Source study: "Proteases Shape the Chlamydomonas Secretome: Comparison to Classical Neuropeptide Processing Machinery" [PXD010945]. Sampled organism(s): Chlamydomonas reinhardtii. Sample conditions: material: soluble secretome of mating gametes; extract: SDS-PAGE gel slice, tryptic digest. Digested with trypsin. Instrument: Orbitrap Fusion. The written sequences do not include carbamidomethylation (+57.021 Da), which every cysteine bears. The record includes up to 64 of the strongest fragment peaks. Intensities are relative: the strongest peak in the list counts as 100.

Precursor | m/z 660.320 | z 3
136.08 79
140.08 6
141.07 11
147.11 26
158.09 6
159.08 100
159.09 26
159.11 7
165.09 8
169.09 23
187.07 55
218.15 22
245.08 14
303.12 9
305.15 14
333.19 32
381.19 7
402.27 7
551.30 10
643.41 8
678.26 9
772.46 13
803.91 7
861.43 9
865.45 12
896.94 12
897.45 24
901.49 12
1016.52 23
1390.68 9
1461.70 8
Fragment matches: 147.11 y1, 333.19 y2, 551.30 y4, 865.45 y7, 803.91 y13^2+, 861.43 y14^2+, 896.94 y15^2+, 187.07 b2, 159.08 a2, 245.08 internal-DE, 159.09 imm W
Ranking:
#1 DAADDEDRLISVQFAWK (strong)
Elemental formula: C87H131N23O30 | Share of listed intensity explained: 50% | Cleavages seen: 7 of 16 | Protein match: EndoU domain-containing protein (CHLRE_14g631900v5, A8IUR4) | Residues: 197-213 | Taxon: Chlamydomonas reinhardtii | Order not fixed by the main ion series: D1-A2, D5-I10, S11-Q13, F14-A15